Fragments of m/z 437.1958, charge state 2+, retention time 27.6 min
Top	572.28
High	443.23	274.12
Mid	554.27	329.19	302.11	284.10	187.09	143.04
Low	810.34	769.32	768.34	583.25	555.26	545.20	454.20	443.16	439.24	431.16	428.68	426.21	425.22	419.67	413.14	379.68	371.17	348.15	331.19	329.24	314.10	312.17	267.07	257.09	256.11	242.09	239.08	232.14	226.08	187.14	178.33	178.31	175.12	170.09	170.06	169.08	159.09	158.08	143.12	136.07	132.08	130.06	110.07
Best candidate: DWENPGR (0.99)
Elemental formula: C37H52N12O13
Share of listed intensity explained: 77%
Cleavages seen: 6 of 6
Residues the ladder does not order: none
Assignments: 159.09 is imm W, 175.12 is y1, 232.14 is y2, 274.12 is a2, 284.10 is b2-H2O, 302.11 is b2, 312.17 is y3-NH3, 329.19 is y3, 371.17 is y6-NH3(2+), 379.68 is y6(2+), 413.14 is b3-H2O, 425.22 is y4-H2O, 426.21 is y4-NH3, 428.68 is parent-NH3(2+), 431.16 is b3, 443.23 is y4, 545.20 is b4, 554.27 is y5-H2O, 555.26 is y5-NH3, 572.28 is y5

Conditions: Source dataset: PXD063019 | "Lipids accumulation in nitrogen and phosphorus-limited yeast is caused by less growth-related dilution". The study's record names Yarrowia lipolytica and Rhodotorula toruloides. Experimental condition: strain: IFO0880; material: cells; method: label-free data-dependent acquisition, Orbitrap Fusion Lumos. Digested with trypsin. Fragmented by HCD.